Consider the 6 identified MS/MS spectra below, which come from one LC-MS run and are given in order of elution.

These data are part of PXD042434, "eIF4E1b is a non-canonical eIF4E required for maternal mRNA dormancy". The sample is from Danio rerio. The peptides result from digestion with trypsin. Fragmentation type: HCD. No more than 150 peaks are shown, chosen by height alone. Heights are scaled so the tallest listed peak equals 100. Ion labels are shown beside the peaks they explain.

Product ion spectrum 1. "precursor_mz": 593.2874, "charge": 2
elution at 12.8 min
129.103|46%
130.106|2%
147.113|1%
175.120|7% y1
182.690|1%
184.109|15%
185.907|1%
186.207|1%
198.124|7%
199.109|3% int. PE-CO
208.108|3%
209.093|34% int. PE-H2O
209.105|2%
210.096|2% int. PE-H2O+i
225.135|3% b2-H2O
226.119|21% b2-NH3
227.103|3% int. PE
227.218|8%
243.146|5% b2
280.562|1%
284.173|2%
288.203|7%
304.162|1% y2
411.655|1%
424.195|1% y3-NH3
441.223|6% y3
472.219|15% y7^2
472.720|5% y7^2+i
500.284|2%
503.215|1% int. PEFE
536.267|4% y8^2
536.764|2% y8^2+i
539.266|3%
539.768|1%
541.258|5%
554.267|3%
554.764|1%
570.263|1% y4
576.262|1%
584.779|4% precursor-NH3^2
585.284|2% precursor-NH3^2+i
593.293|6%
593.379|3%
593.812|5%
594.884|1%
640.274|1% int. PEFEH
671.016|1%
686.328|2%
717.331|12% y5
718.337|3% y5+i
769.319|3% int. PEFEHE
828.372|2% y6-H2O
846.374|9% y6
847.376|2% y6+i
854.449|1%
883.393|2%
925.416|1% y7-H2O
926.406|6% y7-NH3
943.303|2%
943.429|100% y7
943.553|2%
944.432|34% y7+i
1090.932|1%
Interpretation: NKPEFEHER
Probability: 0.99
Other possibilities: none
Mass error: +2.4 ppm; Share of listed intensity explained: 67%

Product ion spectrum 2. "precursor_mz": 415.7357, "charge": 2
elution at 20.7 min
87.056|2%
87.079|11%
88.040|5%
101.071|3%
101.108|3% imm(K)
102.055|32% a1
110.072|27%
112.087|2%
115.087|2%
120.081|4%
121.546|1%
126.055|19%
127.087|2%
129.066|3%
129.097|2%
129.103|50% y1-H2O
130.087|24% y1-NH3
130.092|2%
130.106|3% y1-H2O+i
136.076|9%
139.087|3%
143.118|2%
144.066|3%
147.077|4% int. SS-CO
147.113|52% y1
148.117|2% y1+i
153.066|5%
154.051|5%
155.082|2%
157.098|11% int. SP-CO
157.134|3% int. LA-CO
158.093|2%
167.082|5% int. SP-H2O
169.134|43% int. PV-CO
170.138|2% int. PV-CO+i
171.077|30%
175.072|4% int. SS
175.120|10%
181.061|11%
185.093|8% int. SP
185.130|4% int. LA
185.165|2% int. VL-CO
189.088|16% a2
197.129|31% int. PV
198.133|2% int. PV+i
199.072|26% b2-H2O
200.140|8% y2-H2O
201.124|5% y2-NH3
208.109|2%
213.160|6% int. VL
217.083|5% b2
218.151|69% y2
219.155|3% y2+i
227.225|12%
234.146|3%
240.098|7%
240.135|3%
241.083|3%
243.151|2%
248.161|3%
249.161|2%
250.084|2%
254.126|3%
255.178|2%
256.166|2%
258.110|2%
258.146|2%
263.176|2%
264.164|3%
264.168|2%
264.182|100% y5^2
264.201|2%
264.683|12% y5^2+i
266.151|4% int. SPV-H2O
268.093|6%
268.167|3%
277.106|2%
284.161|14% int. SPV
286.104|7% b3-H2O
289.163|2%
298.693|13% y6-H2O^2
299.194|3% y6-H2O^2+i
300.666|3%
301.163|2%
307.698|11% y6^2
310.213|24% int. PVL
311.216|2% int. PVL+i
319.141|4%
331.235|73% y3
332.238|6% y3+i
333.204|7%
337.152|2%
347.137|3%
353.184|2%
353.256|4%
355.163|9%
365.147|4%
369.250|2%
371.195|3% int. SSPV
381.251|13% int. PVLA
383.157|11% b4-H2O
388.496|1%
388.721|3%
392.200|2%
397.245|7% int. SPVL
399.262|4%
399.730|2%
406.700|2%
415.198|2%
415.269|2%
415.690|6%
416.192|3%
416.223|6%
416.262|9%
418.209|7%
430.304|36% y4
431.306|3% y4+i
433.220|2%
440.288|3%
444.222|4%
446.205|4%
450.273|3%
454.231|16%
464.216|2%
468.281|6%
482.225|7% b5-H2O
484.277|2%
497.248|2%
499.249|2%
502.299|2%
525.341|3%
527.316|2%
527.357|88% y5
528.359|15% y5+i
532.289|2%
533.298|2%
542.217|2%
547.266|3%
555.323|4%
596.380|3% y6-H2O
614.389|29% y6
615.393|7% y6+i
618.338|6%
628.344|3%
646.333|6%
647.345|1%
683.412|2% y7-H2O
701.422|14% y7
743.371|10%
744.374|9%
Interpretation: ESSPVLAK
Probability: 0.99
Other possibilities: none
Mass error: +2.8 ppm; Share of listed intensity explained: 69%

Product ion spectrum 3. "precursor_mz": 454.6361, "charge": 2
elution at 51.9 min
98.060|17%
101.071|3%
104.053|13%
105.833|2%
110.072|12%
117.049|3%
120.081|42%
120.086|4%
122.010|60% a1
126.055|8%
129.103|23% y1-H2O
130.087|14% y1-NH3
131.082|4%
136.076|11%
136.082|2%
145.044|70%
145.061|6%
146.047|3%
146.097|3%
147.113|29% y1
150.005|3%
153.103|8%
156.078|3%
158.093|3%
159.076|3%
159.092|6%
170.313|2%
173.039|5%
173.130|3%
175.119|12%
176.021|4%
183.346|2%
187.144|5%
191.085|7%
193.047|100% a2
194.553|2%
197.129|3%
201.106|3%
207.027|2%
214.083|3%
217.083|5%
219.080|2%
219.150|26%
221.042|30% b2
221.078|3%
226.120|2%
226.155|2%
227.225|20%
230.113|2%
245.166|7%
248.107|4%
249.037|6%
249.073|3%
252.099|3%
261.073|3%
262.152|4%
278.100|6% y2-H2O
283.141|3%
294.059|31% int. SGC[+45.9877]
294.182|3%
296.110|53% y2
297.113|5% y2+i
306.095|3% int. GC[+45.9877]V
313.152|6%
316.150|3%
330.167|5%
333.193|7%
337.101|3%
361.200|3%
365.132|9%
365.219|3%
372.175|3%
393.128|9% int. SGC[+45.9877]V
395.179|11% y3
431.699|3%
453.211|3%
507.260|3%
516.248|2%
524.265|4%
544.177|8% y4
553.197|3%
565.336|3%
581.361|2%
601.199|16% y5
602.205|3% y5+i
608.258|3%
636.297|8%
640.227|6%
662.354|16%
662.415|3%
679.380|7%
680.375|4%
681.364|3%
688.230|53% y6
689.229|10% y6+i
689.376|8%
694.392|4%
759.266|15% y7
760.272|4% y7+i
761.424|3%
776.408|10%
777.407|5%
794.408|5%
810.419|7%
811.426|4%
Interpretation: C[+45.9877]ASGC[+45.9877]VC[+45.9877]K
Probability: 0.90
Other possibilities: none

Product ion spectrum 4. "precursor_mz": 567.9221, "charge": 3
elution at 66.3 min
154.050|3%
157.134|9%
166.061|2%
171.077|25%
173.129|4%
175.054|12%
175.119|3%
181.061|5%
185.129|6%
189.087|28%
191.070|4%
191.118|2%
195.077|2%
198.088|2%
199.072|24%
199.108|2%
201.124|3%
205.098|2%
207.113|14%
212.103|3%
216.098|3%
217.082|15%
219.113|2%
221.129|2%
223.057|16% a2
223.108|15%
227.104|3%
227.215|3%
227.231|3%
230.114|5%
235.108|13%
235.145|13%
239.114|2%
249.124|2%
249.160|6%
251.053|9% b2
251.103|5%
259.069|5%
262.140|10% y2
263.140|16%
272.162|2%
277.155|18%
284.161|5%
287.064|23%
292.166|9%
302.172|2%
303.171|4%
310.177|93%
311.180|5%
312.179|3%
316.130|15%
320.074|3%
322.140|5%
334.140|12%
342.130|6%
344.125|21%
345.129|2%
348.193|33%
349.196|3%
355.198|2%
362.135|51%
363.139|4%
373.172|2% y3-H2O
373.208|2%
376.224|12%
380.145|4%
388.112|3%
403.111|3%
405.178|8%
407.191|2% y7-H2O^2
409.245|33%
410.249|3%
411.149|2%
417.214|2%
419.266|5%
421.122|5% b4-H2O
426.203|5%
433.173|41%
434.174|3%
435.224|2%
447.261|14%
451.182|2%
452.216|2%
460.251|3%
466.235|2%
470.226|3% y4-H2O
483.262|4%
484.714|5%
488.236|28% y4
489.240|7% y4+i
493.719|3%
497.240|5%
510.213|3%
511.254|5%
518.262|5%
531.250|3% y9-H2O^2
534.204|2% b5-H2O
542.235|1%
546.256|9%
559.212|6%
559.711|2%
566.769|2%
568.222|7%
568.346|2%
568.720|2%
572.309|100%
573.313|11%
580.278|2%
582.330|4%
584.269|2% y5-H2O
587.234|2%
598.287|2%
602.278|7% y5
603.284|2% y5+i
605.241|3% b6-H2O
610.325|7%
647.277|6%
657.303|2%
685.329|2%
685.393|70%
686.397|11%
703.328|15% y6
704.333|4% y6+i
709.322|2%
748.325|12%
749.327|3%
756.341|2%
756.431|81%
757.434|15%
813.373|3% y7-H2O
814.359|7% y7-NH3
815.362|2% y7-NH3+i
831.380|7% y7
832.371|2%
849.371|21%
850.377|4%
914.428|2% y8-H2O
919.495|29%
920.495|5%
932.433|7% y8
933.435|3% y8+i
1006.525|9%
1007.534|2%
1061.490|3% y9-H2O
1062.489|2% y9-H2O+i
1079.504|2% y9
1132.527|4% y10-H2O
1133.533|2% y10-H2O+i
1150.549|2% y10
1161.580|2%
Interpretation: TC[+45.9877]TSIAFTQTNPEDK
Probability: 0.90
Other possibilities: none
Probably co-isolated: ESYAIYVYK [z=2] - b2 217.08, y2 310.18, b3 380.15, y3 409.25, b4 451.18, y4 572.31, y5 685.39, y6 756.43, y7 919.50, y8 1006.53

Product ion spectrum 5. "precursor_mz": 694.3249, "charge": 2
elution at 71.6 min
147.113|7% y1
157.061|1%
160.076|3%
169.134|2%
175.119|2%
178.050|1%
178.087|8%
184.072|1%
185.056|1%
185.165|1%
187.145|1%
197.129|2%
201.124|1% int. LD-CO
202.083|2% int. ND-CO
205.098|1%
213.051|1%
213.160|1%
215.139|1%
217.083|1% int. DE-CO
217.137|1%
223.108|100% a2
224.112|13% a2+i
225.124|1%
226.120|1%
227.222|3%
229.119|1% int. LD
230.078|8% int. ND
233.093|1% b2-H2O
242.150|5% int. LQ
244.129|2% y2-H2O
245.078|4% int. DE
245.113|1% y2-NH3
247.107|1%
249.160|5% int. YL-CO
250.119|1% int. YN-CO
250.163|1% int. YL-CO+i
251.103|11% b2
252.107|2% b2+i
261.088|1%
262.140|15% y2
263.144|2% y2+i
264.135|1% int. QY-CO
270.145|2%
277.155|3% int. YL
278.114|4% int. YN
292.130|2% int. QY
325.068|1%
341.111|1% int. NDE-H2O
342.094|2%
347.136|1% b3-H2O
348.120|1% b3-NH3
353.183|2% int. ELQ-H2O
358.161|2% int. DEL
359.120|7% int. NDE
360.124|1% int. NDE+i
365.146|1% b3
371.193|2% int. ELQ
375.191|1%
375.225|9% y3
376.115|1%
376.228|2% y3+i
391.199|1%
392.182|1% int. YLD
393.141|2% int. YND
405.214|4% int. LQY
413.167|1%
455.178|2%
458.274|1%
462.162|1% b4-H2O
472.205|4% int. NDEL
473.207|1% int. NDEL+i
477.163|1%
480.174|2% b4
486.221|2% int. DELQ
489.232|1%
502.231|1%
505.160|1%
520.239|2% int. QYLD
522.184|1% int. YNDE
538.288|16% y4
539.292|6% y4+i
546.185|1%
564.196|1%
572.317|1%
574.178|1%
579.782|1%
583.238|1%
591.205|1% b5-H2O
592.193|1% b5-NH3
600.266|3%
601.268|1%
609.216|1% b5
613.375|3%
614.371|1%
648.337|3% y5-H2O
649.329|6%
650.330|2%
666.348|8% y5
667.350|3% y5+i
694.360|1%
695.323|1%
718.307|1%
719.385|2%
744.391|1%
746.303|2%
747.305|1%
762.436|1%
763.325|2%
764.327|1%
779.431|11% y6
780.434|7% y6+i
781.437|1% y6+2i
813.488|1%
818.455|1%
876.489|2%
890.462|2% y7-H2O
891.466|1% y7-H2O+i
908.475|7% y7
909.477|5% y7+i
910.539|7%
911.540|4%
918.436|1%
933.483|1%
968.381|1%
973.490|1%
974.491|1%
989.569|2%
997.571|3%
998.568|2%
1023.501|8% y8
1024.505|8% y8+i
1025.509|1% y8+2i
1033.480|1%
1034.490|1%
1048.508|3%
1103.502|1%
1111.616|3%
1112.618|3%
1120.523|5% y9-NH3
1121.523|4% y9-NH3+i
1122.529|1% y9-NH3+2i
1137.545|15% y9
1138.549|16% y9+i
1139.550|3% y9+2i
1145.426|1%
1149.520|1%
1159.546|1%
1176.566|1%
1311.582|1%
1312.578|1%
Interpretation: SYNDELQYLDK
Probability: 0.99
Other possibilities: none
Mass error: +3.5 ppm; Share of listed intensity explained: 75%

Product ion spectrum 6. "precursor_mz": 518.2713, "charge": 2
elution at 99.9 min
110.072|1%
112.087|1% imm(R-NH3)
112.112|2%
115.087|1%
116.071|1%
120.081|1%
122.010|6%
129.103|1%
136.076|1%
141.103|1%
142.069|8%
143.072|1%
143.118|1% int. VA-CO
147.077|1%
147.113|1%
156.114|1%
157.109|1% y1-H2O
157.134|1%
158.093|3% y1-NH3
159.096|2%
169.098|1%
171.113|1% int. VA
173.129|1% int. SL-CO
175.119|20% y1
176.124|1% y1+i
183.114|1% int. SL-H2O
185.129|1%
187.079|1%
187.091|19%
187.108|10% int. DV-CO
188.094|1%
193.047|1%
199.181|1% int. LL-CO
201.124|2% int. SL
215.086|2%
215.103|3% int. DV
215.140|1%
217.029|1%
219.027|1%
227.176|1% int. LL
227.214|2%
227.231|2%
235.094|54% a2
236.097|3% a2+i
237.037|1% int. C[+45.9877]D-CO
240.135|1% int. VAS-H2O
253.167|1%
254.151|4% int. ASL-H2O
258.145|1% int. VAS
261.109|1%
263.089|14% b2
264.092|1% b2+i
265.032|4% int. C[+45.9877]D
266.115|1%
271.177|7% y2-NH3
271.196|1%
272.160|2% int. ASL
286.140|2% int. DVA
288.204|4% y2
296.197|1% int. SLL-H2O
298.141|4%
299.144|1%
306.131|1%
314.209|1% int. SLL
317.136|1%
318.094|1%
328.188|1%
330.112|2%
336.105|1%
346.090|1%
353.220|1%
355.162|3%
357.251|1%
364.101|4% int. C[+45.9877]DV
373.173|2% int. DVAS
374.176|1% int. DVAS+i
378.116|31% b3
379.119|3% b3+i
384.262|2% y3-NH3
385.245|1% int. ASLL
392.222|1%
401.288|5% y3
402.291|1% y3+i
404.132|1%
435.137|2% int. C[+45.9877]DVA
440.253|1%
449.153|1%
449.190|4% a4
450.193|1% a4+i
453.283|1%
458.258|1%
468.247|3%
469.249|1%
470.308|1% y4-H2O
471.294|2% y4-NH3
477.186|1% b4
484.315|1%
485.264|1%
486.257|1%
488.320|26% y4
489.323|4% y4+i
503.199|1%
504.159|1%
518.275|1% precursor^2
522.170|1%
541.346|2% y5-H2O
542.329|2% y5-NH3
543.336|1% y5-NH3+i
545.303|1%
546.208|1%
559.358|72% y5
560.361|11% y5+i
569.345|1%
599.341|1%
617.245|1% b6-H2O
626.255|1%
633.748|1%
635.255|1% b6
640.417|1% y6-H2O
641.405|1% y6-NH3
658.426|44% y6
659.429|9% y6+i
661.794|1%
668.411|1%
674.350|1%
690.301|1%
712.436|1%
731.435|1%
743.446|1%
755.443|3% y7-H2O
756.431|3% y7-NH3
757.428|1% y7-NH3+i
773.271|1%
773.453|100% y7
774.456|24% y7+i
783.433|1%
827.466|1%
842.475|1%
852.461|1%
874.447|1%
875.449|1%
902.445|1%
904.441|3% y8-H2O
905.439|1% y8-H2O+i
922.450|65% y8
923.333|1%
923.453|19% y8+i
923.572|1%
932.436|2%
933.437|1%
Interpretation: LC[+45.9877]DVASLLR
Probability: 0.90
Other possibilities: none